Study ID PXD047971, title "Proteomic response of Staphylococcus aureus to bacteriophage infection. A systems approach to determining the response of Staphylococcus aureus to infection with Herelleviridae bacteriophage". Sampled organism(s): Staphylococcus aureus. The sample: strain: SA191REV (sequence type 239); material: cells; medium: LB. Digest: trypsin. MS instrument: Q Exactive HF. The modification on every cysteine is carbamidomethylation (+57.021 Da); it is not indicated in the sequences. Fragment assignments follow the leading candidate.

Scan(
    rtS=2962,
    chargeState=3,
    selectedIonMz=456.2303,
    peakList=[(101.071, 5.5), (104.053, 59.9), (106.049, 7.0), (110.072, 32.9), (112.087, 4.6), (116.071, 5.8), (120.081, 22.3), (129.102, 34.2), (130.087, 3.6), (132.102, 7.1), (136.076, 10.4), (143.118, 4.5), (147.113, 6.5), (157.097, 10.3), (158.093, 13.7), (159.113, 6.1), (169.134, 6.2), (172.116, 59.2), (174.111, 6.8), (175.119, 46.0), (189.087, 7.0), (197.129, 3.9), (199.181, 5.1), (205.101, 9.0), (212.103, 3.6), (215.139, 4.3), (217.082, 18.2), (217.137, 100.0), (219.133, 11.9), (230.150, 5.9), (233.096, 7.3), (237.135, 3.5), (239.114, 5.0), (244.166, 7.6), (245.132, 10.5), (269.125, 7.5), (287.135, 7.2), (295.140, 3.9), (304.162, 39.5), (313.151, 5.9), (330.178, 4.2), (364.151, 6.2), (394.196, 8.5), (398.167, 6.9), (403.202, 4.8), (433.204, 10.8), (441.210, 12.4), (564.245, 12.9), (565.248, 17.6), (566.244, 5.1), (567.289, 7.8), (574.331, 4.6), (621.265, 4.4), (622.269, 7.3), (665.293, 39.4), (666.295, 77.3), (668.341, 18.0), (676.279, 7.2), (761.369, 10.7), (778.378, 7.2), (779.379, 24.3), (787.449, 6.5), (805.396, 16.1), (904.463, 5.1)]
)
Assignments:
175.119: y1 +R
567.289: y4 +YTQ
668.341: y5 +T
805.396: y6 +H
403.202: y6^2
904.463: y7 +V
158.093: y1-17
394.196: y6-18^2
159.113: a2
364.151: int(SEF)
101.071: immonium Q
110.072: immonium H
112.087: immonium R-17
120.081: immonium F
136.076: immonium Y
Top candidate: VSEFVHTYTQR
Certainty: 0.99
Modifications: none
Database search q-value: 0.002
Measured neutral mass: 1365.669 Da